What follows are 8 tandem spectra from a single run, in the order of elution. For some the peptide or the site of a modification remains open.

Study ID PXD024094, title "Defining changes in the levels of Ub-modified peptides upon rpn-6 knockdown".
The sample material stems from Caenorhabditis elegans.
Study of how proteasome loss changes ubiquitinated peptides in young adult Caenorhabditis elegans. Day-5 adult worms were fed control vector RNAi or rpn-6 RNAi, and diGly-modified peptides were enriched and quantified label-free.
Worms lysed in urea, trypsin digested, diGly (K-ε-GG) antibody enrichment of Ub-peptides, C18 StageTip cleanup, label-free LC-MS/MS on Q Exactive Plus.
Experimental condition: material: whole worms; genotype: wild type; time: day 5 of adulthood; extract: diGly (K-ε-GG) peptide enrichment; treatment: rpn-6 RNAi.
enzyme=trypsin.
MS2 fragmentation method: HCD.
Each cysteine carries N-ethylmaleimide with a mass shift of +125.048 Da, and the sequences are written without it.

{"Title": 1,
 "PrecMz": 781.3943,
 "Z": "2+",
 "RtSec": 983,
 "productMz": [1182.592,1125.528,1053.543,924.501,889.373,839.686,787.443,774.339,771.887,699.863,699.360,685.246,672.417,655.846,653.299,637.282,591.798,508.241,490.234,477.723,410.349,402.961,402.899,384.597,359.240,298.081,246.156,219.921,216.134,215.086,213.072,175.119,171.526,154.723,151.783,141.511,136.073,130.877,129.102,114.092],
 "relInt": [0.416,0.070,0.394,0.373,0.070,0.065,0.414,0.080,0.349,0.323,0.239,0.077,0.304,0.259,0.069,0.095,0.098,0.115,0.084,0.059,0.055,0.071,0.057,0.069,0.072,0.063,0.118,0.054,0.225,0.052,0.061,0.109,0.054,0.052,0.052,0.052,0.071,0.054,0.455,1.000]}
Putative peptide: YSKEEHDAK[GG]IAR via the M+1 peak, 99%
Peaks accounted for: [(136.07, "imm(Y)"), (175.12, "y(1)"), (216.13, "internal-SK"), (246.16, "y(2)"), (359.24, "y(3)"), (490.23, "b(4)-H2O"), (508.24, "b(4)"), (591.80, "y(9)^2"), (637.28, "b(5)"), (655.85, "y(10)^2"), (672.42, "y(5)"), (699.36, "y(11)^2"), (699.86, "y(11)^2 M+1"), (771.89, "parent-H2O^2"), (774.34, "b(6)"), (787.44, "y(6)"), (889.37, "b(7)"), (924.50, "y(7)"), (1053.54, "y(8)"), (1182.59, "y(9)")]

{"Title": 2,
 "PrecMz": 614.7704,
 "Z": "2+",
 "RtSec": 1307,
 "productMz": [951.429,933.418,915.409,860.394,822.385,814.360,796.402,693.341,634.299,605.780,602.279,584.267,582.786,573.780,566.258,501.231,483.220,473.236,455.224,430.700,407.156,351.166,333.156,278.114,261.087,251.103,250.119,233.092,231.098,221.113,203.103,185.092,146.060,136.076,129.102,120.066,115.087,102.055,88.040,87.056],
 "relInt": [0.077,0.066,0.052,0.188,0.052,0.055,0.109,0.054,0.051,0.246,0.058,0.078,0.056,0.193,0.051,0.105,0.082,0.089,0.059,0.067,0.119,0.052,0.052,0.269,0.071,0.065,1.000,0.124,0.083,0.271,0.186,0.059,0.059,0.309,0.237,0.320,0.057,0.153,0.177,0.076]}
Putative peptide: NYEEK[GG]TETT, 99%
Peaks accounted for: [(87.06, "a(1)"), (102.06, "y(1)-H2O"), (120.07, "y(1)"), (136.08, "imm(Y)"), (203.10, "y(2)-H2O"), (221.11, "y(2)"), (231.10, "internal-TE"), (250.12, "a(2)"), (261.09, "b(2)-NH3"), (278.11, "b(2)"), (407.16, "b(3)"), (455.22, "internal-EK[GG]T-H2O"), (473.24, "internal-EK[GG]T"), (483.22, "internal-EEK[GG]-H2O"), (501.23, "internal-EEK[GG]"), (602.28, "internal-EEK[GG]T"), (693.34, "y(5)"), (822.39, "y(6)"), (933.42, "y(7)-H2O"), (951.43, "y(7)")]

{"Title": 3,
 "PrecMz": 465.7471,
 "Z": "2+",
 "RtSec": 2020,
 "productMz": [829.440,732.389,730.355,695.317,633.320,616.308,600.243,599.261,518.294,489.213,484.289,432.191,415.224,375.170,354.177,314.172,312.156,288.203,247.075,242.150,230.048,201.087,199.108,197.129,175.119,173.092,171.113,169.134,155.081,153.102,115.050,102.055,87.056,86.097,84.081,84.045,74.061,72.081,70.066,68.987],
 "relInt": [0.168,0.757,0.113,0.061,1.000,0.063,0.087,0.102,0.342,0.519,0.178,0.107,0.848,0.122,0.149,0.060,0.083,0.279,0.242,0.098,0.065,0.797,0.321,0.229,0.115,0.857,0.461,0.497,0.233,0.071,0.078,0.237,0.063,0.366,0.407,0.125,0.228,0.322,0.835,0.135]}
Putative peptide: TPVDTEIR, 99%
Peaks accounted for: [(70.07, "imm(P)"), (72.08, "imm(V)"), (74.06, "a(1)"), (84.05, "imm(E-H2O)"), (86.10, "imm(L/I)"), (102.06, "imm(E)"), (169.13, "internal-PV-CO"), (171.11, "a(2)"), (175.12, "y(1)"), (197.13, "internal-PV"), (199.11, "b(2)"), (288.20, "y(2)"), (312.16, "internal-PVD"), (415.22, "y(7)^2"), (518.29, "y(4)"), (633.32, "y(5)"), (732.39, "y(6)"), (829.44, "y(7)")]

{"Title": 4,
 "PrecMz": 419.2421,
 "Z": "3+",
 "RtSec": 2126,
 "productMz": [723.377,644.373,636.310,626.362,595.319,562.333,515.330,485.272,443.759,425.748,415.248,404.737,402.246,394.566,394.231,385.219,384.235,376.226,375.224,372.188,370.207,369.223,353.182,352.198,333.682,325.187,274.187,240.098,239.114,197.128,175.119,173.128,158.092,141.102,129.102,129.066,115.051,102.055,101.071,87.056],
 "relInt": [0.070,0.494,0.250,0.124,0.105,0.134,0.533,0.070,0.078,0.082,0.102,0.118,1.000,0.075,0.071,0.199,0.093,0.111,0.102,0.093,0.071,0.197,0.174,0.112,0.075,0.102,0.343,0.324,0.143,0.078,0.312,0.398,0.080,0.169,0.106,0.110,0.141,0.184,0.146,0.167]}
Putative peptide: QQLK[GG]EIQVR, 99%
Peaks accounted for: [(101.07, "a(1)"), (102.06, "imm(E)"), (158.09, "y(1)-NH3"), (175.12, "y(1)"), (239.11, "b(2)-H2O"), (240.10, "b(2)-NH3"), (274.19, "y(2)"), (352.20, "b(3)-H2O"), (353.18, "b(3)-NH3"), (370.21, "b(3)"), (372.19, "internal-K[GG]E"), (384.24, "y(3)-H2O"), (385.22, "y(3)-NH3"), (402.25, "y(3)"), (443.76, "y(6)^2"), (485.27, "internal-LK[GG]E"), (515.33, "y(4)"), (595.32, "b(4)-NH3"), (626.36, "y(5)-H2O"), (644.37, "y(5)"), (723.38, "b(5)-H2O")]

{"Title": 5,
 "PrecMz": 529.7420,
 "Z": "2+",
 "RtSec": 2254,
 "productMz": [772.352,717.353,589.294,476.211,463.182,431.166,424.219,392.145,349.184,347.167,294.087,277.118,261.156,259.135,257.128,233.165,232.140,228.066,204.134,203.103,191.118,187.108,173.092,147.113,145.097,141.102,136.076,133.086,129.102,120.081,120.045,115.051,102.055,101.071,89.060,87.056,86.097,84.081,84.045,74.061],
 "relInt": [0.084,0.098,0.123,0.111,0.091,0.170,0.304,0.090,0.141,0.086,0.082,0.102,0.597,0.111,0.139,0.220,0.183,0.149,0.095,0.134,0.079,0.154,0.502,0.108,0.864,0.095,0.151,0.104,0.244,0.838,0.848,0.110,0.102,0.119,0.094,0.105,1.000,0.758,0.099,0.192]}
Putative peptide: TAFEDAYKN, 30%; something else, 70%
Peaks accounted for: [(74.06, "a(1)"), (84.05, "imm(E-H2O)"), (84.08, "imm(K-NH3)"), (87.06, "imm(N)"), (102.06, "imm(E)"), (115.05, "y(1)-H2O"), (120.08, "imm(F)"), (136.08, "imm(Y)"), (145.10, "a(2)"), (173.09, "b(2)"), (261.16, "y(2)"), (392.15, "internal-FED"), (424.22, "y(3)"), (463.18, "internal-AFED")]

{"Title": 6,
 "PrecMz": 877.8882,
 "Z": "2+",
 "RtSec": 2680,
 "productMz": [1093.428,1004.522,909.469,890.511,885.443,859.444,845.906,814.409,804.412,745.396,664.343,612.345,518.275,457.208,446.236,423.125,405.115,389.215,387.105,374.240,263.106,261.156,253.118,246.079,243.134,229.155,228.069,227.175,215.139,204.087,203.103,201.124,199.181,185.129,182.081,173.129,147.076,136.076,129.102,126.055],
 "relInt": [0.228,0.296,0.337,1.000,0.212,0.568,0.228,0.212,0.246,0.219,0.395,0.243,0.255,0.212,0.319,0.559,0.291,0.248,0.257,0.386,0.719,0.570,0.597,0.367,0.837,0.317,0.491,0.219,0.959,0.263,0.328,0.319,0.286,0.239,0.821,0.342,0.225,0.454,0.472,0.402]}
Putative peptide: LEDDDTGTDGGK[GG]LAAY, 60%; something else, 40%
Peaks accounted for: [(136.08, "imm(Y)"), (182.08, "y(1)"), (215.14, "a(2)"), (243.13, "b(2)"), (253.12, "y(2)")]

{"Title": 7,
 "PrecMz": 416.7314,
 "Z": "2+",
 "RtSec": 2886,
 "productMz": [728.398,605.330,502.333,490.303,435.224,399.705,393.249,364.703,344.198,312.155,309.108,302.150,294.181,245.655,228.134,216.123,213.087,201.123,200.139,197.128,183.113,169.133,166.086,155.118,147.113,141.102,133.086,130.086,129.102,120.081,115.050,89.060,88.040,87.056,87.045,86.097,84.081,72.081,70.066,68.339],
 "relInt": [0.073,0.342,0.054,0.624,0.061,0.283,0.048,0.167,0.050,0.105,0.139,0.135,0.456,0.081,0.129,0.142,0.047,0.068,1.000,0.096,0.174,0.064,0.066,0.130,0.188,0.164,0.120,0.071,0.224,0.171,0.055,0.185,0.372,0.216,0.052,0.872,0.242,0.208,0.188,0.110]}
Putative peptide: NIDPVFK, 99%
Peaks accounted for: [(70.07, "imm(P)"), (72.08, "imm(V)"), (84.08, "imm(K-NH3)"), (86.10, "imm(L/I)"), (87.06, "a(1)"), (88.04, "imm(D)"), (120.08, "imm(F)"), (129.10, "y(1)-H2O"), (130.09, "y(1)-NH3"), (147.11, "y(1)"), (169.13, "internal-PV-CO"), (197.13, "internal-PV"), (200.14, "a(2)"), (213.09, "internal-DP"), (228.13, "b(2)"), (245.66, "y(4)^2"), (294.18, "y(2)"), (312.16, "internal-DPV"), (344.20, "internal-PVF"), (393.25, "y(3)"), (490.30, "y(4)"), (605.33, "y(5)")]

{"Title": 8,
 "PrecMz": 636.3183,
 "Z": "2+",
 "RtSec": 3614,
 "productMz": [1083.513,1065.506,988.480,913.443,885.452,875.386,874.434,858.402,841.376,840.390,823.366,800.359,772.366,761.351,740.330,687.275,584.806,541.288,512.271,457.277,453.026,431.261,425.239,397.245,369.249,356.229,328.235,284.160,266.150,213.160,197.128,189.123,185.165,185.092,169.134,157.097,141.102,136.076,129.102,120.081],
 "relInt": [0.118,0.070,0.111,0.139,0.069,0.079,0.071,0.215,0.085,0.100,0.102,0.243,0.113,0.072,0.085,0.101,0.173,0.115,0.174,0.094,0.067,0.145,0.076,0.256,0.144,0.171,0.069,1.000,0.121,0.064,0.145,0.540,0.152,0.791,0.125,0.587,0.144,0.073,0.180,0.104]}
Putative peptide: SPVIDCTK[GG]LG, 99%
Peaks accounted for: [(157.10, "a(2)"), (169.13, "internal-PV-CO"), (185.09, "b(2)"), (185.17, "internal-VI-CO"), (189.12, "y(2)"), (197.13, "internal-PV"), (213.16, "internal-VI"), (266.15, "b(3)-H2O"), (284.16, "b(3)"), (328.24, "internal-K[GG]L-CO"), (356.23, "internal-K[GG]L"), (369.25, "a(4)"), (397.25, "b(4)"), (425.24, "internal-PVID"), (431.26, "y(3)"), (457.28, "internal-TK[GG]L"), (512.27, "b(5)"), (687.28, "internal-DCTK[GG]"), (740.33, "b(6)"), (823.37, "b(7)-H2O"), (841.38, "b(7)"), (875.39, "y(6)"), (988.48, "y(7)"), (1065.51, "b(8)-H2O"), (1083.51, "b(8)")]